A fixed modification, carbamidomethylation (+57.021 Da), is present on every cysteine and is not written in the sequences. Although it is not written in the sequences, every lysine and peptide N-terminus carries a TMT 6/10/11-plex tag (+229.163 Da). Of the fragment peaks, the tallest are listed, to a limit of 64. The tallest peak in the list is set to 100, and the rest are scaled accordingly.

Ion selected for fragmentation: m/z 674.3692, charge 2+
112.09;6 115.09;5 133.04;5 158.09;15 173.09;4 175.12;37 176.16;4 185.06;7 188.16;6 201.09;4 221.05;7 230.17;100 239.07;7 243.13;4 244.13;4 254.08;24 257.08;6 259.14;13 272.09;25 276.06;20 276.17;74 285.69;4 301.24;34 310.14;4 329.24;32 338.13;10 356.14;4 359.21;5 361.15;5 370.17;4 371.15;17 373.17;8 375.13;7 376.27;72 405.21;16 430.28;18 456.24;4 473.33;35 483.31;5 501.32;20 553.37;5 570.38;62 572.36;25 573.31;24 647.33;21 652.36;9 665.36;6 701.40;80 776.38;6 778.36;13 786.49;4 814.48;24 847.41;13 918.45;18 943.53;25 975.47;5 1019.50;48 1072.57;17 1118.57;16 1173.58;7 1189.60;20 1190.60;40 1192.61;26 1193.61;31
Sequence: VTAAEIEETR (almost certain)
Chemical formula: C54[13C]4H99N14[15N]O21
Precursor error: -0.4 ppm
Explained intensity: 59%
Bonds covered: 9 of 9
Measured neutral mass: 1346.724 Da
Order taken from the database: none
Peak assignments: y1 at 175.12, y2 at 276.17, y3 at 405.21, y5 at 647.33, y6 at 776.38, y7 at 847.41, y8 at 918.45, y9 at 1019.50, b1 at 329.24, b2 at 430.28, b3 at 501.32, b4 at 572.36, b5 at 701.40, b6 at 814.48, b7 at 943.53, b8 at 1072.57, y1-NH3 at 158.09, y2-NH3 at 259.14, b3-H2O at 483.31, a1 at 301.24, a3 at 473.33, a6 at 786.49, p-H2O²⁺ at 665.36, internal TA at 173.09, internal AE at 201.09, internal EI at 243.13, internal TAA at 244.13, internal TAAE at 373.17, imm. R-NH3 at 112.09, whole tag at 230.17

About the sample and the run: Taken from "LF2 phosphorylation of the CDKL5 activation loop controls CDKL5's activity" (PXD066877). The sample is from Chlamydomonas reinhardtii. Sample conditions: method: TMT 6-plex, Q Exactive Plus. Protease used: trypsin. Fragmentation mode: HCD.